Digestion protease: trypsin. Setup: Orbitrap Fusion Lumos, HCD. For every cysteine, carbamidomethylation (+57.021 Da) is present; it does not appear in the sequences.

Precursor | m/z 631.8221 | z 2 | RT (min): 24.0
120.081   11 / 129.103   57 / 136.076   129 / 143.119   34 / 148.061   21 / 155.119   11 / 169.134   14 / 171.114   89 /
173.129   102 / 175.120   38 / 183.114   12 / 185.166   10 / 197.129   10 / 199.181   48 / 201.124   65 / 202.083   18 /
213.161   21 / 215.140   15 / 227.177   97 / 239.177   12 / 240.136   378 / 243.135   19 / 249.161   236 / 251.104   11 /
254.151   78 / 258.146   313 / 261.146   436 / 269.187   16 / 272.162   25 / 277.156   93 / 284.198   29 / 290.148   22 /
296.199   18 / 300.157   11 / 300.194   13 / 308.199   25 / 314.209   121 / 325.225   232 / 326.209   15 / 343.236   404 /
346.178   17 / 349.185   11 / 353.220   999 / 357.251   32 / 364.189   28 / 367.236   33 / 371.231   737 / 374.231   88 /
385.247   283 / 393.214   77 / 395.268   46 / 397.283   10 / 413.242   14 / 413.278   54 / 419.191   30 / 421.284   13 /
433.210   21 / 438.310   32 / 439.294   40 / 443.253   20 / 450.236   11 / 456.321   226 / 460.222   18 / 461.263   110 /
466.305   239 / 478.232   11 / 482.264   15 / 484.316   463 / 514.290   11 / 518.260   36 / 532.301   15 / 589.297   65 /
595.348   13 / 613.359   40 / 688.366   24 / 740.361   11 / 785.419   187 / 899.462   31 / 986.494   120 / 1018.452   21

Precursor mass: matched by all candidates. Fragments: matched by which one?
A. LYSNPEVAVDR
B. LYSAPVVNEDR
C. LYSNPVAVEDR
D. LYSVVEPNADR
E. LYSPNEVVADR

C. b and y ions with a match: 11 for A, 8 for B, 14 for C, 7 for D and 8 for E.

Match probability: 99%
Identified fragments: 136.076 [imm Y], 175.120 [y1], 249.161 [a2], 277.156 [b2], 290.148 [y2], 346.178 [b3-H2O], 364.189 [b3], 393.214 [y7++], 419.191 [y3], 450.236 [y8++], 460.222 [b4-H2O], 478.232 [b4], 518.260 [y4], 589.297 [y5], 688.366 [y6], 785.419 [y7], 899.462 [y8], 986.494 [y9]